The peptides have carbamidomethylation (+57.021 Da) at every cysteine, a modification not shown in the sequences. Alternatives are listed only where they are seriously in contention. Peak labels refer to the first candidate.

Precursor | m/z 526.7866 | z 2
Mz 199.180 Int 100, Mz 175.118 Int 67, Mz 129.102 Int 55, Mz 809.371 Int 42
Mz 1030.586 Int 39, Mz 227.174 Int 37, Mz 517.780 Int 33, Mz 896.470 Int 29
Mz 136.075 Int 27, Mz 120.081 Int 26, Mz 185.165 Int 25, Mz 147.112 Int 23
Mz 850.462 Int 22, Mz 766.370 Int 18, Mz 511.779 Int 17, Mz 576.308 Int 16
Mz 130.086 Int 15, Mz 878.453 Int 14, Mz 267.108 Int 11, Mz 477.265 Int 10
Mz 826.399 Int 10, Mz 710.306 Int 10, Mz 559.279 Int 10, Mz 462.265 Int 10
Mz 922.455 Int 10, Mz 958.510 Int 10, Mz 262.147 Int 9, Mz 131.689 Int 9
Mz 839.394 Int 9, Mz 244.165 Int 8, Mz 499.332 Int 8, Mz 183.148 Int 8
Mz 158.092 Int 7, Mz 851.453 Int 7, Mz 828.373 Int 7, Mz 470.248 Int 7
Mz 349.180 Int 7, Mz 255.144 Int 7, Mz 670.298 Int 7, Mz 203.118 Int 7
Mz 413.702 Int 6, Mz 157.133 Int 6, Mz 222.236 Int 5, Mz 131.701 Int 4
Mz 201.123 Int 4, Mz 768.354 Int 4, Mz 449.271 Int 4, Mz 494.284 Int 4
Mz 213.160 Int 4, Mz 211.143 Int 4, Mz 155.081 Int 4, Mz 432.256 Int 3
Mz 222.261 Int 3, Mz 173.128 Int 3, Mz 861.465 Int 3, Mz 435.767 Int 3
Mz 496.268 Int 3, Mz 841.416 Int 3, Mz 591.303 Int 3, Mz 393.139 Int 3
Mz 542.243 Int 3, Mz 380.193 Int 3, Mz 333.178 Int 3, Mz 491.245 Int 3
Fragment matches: 175.118 y1 +R, 262.147 y2 +S, 349.180 y3 +S, 462.265 y4 +L, 576.308 y5 +N, 826.399 y7 +VE(na), 413.702 y7²⁺, 470.248 y8²⁺ +I, 227.174 b2 +LI, 477.265 b4 +VE(na), 591.303 b5 +N, 878.453 b8 +LSS, 158.092 y1-NH3, 559.279 y5-NH3, 710.306 y6-NH3, 809.371 y7-NH3, 922.455 y8-NH3, 199.180 a2, 449.271 a4, 850.462 a8, 517.780 p-H2O²⁺, 173.128 int(LS-CO), 185.165 int(IV-CO), 201.123 int(LS), 213.160 int(IV)
Putative IDs:
1) LIVENLSSR + a sodium ion in place of a proton (+21.982 Da) (site open) (prob. 0.90)

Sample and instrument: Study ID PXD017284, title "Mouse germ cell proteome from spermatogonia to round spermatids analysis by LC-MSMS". Species: Mus musculus. Sample details: material: male germ cells; fraction: fraction 3. Protein cleavage by trypsin. Recorded with HCD fragmentation (instrument: Q Exactive HF).